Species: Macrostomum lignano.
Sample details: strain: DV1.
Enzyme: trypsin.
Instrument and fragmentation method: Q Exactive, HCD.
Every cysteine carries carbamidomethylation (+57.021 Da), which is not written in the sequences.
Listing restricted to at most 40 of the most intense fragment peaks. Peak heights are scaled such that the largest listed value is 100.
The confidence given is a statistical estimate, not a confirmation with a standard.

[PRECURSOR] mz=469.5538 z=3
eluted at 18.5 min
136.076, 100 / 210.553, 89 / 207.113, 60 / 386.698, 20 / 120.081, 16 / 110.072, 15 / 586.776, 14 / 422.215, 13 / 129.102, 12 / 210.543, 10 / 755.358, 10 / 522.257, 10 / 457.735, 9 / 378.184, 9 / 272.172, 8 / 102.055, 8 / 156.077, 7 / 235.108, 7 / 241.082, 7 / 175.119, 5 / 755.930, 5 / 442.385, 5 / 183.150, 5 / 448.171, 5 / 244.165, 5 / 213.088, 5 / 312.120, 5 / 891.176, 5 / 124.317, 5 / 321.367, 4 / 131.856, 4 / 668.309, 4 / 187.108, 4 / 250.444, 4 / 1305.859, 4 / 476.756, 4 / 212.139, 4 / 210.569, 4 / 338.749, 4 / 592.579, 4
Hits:
* AYEEAAPSCRPR 99%
Mods: only the fixed ones | Monoisotopic mass: 1405.6408 Da | Precursor mass error: -0.9 ppm | Explained intensity: 53% | Residues whose order the peaks leave open: P7-R10
Labelled peaks:
* 175.119 = y1
* 272.172 = y2
* 386.698 = y6++
* 422.215 = y7++
* 457.735 = y8++
* 522.257 = y9++
* 586.776 = y10++
* 668.309 = y11++
* 235.108 = b2
* 755.358 = y6-NH3
* 378.184 = y6-NH3++
* 207.113 = a2
* 102.055 = imm(E)
* 136.076 = imm(Y)